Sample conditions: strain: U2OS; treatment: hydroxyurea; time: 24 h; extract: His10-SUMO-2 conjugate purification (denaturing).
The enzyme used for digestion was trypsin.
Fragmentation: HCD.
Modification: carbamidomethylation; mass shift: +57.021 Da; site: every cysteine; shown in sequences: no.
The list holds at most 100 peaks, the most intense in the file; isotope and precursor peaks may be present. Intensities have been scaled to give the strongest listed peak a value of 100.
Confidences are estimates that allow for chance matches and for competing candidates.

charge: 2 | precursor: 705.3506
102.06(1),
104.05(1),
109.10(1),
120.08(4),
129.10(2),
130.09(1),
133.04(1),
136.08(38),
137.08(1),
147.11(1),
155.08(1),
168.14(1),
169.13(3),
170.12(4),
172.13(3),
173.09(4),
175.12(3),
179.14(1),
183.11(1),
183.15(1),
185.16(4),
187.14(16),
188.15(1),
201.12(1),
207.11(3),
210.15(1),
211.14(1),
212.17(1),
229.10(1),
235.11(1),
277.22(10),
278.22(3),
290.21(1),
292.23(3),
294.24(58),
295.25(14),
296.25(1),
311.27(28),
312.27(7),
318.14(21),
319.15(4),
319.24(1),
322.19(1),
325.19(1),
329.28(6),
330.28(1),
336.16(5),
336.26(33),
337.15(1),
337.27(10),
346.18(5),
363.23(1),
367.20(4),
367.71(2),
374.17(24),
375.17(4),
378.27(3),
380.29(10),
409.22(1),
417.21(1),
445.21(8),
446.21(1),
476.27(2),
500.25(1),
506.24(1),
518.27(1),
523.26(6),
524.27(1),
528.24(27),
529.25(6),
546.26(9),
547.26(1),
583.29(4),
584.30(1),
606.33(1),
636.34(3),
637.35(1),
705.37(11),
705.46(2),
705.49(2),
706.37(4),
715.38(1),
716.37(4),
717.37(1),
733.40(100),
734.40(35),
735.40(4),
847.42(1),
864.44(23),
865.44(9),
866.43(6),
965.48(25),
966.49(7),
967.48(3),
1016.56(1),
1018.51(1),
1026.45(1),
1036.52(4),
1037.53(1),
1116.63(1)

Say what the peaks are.
y1 (175.12) | y2 (322.19) | y3 (409.22) | y4 (523.26) | y5 (636.34) | y6 (733.40) | y6^2 (367.20) | y7 (864.44) | y8 (965.48) | y9 (1036.52) | b3 (374.17) | b4 (445.21) | b5 (546.26) | y4-17 (506.24) | y6-18 (715.38) | y6-17 (716.37) | y9-18 (1018.51) | b5-18 (528.24) | a2 (183.11) | a3 (346.18) | a4 (417.21) | int AT-18 (155.08) | int AT (173.09) | int PI-28 (183.15) | int YA-28 (207.11) | int PI (211.14) | int MP (229.10) | int YA (235.11) | int YAT-18 (318.14) | int PIN (325.19) | int YAT (336.16) | immonium M (104.05) | immonium F (120.08) | immonium Y (136.08) | immonium Y+i (137.08) | int YAT-18+i (319.15) | y6^2+i (367.71) | b3+i (375.17) | b4+i (446.21) | y4+i (524.27) | b5-18+i (529.25) | b5+i (547.26) | y5+i (637.35) | y6-17+i (717.37) | y6+i (734.40) | y6+2i (735.40) | y7+i (865.44) | y8+i (966.49) | y8+2i (967.48) | y9+i (1037.53)

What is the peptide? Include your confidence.
1) [Gln->pyro-Glu]-QVYATMPINSFR: 0.99